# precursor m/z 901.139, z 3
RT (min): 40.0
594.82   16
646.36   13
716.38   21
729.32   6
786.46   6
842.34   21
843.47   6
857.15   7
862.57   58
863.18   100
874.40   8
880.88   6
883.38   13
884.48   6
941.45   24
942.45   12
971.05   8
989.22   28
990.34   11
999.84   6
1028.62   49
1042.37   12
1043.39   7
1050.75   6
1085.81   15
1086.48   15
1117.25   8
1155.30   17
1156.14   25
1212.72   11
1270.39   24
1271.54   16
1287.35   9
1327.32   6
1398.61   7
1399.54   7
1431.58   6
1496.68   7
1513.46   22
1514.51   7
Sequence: DLRSEQIVTIDGADAKDLDDAISLK 99%
Molecular formula: C114H193N31O44
Theoretical neutral mass: 2700.3818 Da
Intensity explained: 75%
Bond coverage: 17 of 24
Ion assignments:
594.82   16 y11++
646.36   13 y6
716.38   21 y14++
729.32   6 b6
786.46   6 ?
842.34   21 b7
843.47   6 b7 isotope
857.15   7 ?
862.57   58 ?
863.18   100 y24+++
874.40   8 y8
880.88   6 y17++
883.38   13 ?
884.48   6 ?
941.45   24 b8
942.45   12 b8 isotope
971.05   8 b18++
989.22   28 y9
990.34   11 y9 isotope
999.84   6 ?
1028.62   49 b19++
1042.37   12 b9
1043.39   7 b9 isotope
1050.75   6 y20++
1085.81   15 ?
1086.48   15 b20++
1117.25   8 y10
1155.30   17 b10
1156.14   25 ?
1212.72   11 ?
1270.39   24 b11
1271.54   16 b11 isotope
1287.35   9 ?
1327.32   6 b12
1398.61   7 b13
1399.54   7 b13 isotope
1431.58   6 y14
1496.68   7 ?
1513.46   22 b14
1514.51   7 b14 isotope

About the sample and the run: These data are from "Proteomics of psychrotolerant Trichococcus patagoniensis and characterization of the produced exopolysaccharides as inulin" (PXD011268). In terms of species, the sample is from Trichococcus patagoniensis. Sample details: strain: DSM 18806T; material: cells; treatment: growth at 30 °C; extract: French press lysate, in-gel tryptic digest; fraction: gel slice a. Proteolytic enzyme: trypsin. Acquisition details: instrument LTQ Orbitrap, fragmentation CID. Fragment masses are of low resolution, good to about 0.5 m/z.